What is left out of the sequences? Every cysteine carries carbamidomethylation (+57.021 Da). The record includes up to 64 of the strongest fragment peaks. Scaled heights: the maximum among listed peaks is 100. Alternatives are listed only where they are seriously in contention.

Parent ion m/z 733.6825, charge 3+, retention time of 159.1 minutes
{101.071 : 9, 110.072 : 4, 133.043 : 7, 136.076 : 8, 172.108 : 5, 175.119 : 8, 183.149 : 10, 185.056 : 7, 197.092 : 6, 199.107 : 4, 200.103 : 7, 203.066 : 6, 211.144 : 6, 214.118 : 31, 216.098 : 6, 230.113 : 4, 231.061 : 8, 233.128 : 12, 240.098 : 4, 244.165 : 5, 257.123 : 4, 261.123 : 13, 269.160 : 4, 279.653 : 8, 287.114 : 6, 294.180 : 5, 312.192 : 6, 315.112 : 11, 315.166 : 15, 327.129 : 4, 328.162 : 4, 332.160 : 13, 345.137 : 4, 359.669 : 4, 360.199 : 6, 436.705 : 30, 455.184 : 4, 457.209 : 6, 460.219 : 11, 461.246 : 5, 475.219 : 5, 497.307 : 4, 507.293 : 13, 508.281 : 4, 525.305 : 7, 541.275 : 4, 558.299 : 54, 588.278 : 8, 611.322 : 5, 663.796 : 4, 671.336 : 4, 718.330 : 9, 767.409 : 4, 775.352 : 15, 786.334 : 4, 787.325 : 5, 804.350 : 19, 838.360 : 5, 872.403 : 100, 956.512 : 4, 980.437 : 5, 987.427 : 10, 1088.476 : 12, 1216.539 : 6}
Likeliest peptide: DDTGEDVFVHQTAIQANNPK - highly likely
PTMs: none; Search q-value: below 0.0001; Observed mass: 2198.026 Da
Ions assigned: 101.071 (imm. Q) | 110.072 (imm. H) | 203.066 (a2) | 231.061 (b2) | 244.165 (y2) | 611.322 (y11²⁺) | 671.336 (y6) | 767.409 (y7-NH3) | 956.512 (y9)
Likely also present: VNTPLPYAQQTDPGCPTGQR, 3+, precursor 734.02. Ions: 175.119 (y1) | 214.118 (b2) | 315.166 (b3) | 360.199 (y3) | 461.246 (y4) | 525.305 (b5) | 558.299 (y5) | 718.330 (y6) | 775.352 (y7) | 872.403 (y8) | 987.427 (y9) | 1088.476 (y10) | 1216.539 (y11)

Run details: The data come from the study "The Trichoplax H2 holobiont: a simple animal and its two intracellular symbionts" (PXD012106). This one is from Trichoplax sp. H2. Proteolysis: trypsin. Setup: Q Exactive, HCD.